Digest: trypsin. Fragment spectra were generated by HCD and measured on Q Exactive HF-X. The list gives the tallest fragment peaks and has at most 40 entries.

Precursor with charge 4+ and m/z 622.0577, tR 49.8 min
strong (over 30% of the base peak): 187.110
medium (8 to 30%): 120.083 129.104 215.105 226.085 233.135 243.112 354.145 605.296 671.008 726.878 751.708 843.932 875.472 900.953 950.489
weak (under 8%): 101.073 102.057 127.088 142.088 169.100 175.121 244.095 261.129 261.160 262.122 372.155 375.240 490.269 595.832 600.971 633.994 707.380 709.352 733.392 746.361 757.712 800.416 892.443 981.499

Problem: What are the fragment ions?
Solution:
m/z 187.110: a2
m/z 900.953: y15++
m/z 120.083: imm(F)
m/z 215.105: b2
m/z 950.489: y16++
m/z 354.145: internal ENQ-H2O
m/z 226.085: internal EN-H2O
m/z 843.932: y14++
m/z 243.112: internal NQ
m/z 605.296: y5
m/z 726.878: y12++
m/z 800.416: y13++
m/z 600.971: y15+++
m/z 733.392: y6
m/z 892.443: y15-NH3++
m/z 757.712: y19+++
m/z 595.832: y10++
m/z 101.073: imm(Q)
m/z 490.269: y4
m/z 372.155: internal ENQ
m/z 375.240: y3
m/z 175.121: y1
m/z 102.057: imm(E)
m/z 633.994: y16+++
m/z 244.095: internal EN

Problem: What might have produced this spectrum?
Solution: DVENQVNSFFDKETVKDDVTR
Match probability: 99%